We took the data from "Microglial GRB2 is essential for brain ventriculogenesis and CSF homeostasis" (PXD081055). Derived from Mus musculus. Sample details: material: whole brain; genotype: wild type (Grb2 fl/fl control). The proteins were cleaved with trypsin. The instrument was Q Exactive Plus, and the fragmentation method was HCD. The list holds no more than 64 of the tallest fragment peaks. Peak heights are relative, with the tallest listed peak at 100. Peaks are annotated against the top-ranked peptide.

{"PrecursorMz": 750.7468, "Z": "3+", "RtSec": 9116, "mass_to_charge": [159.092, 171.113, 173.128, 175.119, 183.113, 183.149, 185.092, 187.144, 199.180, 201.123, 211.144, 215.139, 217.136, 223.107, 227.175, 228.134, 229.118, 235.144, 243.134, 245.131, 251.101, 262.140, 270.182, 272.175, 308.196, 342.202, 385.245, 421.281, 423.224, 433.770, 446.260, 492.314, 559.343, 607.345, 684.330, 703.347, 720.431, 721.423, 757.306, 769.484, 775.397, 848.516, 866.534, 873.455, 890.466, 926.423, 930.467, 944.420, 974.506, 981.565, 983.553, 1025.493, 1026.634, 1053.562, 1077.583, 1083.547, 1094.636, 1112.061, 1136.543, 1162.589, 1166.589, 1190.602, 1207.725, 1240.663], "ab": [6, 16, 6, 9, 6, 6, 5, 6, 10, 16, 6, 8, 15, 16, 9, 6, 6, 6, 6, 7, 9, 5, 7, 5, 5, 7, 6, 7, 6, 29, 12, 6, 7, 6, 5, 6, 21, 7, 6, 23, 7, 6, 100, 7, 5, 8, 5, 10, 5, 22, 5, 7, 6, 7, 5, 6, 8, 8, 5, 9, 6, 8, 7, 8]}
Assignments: [(866.534, "y8"), (433.770, "y8++"), (769.484, "y7"), (981.565, "y9"), (201.123, "VT internal"), (171.113, "b2"), (446.260, "y4"), (199.180, "LL-CO internal"), (944.420, "b9"), (227.175, "LL internal"), (1094.636, "y10"), (926.423, "b9-H2O"), (559.343, "y5"), (1025.493, "b10-H2O"), (342.202, "LLD internal"), (270.182, "b3"), (1207.725, "y11"), (421.281, "PPLI internal"), (183.149, "PL-CO internal"), (423.224, "LDPP internal"), (211.144, "PL internal"), (385.245, "y7++"), (492.314, "PPLIA internal"), (848.516, "y8-H2O"), (183.113, "VT-H2O internal"), (229.118, "LD internal"), (173.128, "VT-CO internal"), (308.196, "PPL internal"), (262.140, "y2")]
Candidate sequences:
1) GIVTENDNTVLLDPPLIALDK, probability 99%
Elemental formula: C100H168N24O34; Calculated mass: 2249.2155 Da; Precursor mass error: +1.4 ppm; Bond coverage: 11 of 20; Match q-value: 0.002; Source protein: Calsyntenin-1 (Clstn1, Q9EPL2); Neutral mass: 2249.219 Da; Specificity: one end was not made by the enzyme; Order not fixed by the main ion series: G1-I2, T4-T9, P15-L16, A18-L19, D20-K21